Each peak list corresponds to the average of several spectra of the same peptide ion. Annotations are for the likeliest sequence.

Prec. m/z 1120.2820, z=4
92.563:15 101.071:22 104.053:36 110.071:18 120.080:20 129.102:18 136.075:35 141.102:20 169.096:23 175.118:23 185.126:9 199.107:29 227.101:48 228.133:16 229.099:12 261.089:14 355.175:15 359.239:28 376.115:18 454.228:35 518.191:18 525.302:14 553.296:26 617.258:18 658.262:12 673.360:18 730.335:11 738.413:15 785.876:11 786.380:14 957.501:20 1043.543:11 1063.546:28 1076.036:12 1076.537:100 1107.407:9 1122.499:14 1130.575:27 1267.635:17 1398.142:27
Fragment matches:
101.071 immonium Q
104.053 immonium M
110.071 immonium H
136.075 immonium Y
175.118 y1
359.239 y3
376.115 int(MED)
518.191 b5
617.258 b6
673.360 y6
730.335 b7
785.876 b14^2+
786.380 b14^2+ M+1
957.501 b9
1043.543 y9
1130.575 y10
1267.635 y11
1398.142 y24^2+
Plausible peptides:
  AAMEDVLKVQDQNQIPELN[Deamidated]VYQCGTYQMHSLQEAQDIAR, fairly confident
Modifications: deamidation on N19
Matched intensity: 43%
Protein match: S-ribosylhomocysteine lyase (luxS, P45578)
Organism: Escherichia coli
Residues whose order the peaks leave open: A1-D5, K8-V9, Q10-Q14, P16-M28, L31-E33, A34-D36, I37-A38

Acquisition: Sample origin: Escherichia coli. The technique used to fragment the peptides was HCD.